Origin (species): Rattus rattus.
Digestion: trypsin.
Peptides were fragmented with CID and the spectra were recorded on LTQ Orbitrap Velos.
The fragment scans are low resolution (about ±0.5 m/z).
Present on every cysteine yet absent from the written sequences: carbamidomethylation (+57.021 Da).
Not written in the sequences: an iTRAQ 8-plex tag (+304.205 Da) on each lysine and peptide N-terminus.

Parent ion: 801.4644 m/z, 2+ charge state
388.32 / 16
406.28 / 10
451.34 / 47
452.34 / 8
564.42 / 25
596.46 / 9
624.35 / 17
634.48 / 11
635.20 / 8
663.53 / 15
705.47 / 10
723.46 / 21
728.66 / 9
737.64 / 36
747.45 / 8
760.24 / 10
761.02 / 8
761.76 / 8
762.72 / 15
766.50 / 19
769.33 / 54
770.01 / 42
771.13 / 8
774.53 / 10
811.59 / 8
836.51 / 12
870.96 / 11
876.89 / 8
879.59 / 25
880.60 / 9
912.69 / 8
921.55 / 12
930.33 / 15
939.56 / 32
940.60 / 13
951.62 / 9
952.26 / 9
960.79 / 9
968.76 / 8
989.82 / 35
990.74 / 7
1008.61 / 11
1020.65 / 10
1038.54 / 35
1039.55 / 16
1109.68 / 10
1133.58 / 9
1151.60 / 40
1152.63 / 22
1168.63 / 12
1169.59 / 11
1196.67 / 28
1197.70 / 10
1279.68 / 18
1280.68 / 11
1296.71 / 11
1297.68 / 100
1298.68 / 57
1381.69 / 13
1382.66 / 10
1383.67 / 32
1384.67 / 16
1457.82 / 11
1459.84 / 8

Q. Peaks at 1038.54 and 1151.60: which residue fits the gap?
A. Gap of 113.06 observed, consistent with residue mass 113.08 for leucine or isoleucine (L/I).

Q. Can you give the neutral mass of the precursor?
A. 1600.914 Da, i.e. (m/z − 1.00728) × 2.

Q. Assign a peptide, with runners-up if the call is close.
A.
- TSTESEVLK | very high

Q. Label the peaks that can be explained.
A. 406.28 = b(1); 451.34 = y(1); 452.34 = y(1) M+1; 564.42 = y(2); 663.53 = y(3); 705.47 = b(4)-H2O; 723.46 = b(4); 774.53 = y(4)-H2O; 879.59 = y(5); 880.60 = y(5) M+1; 921.55 = b(6)-H2O; 939.56 = b(6); 940.60 = b(6) M+1; 1008.61 = y(6); 1038.54 = b(7); 1039.55 = b(7) M+1; 1109.68 = y(7); 1133.58 = b(8)-H2O; 1151.60 = b(8); 1152.63 = b(8) M+1; 1196.67 = y(8); 1197.70 = y(8) M+1

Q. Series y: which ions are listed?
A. y1, y2, y3, y5, y6, y7 and y8.

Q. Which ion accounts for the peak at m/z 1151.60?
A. m/z 1151.60 is labelled b(8), which refers to the first 8 residues (TSTESEVL), charge 1+.